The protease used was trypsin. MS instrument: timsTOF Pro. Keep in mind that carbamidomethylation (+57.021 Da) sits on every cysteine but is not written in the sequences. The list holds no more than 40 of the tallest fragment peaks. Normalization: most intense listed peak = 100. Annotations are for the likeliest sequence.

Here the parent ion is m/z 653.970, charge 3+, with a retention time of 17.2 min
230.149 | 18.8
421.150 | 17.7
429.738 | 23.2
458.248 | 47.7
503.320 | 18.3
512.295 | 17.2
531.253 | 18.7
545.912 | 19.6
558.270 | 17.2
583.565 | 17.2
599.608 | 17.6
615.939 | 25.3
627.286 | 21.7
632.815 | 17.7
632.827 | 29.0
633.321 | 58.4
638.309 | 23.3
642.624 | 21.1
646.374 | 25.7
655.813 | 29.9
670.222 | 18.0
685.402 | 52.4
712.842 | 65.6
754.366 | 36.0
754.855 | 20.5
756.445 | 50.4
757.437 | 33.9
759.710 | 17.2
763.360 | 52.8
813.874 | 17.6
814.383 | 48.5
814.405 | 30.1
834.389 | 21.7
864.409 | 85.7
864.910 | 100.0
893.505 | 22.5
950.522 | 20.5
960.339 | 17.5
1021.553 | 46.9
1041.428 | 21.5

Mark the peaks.
y3 +PWR 458.248
y5 +VK 685.402
y6 +A 756.445
y7 +H 893.505
y8 +G 950.522
y9 +A 1021.553
y11²⁺ +QD 632.827
y12²⁺ +C 712.842
y13²⁺ +T 763.360
y14²⁺ +T 813.874
y15²⁺ +T 864.409
y13-H2O²⁺ 754.366
y13-NH3²⁺ 754.855
y15²⁺+i 864.910

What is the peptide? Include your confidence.
TMTTTCQDAGHAVKPWR
Conf.: near certain
Other possibilities: none

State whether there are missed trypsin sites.
The peptide contains none.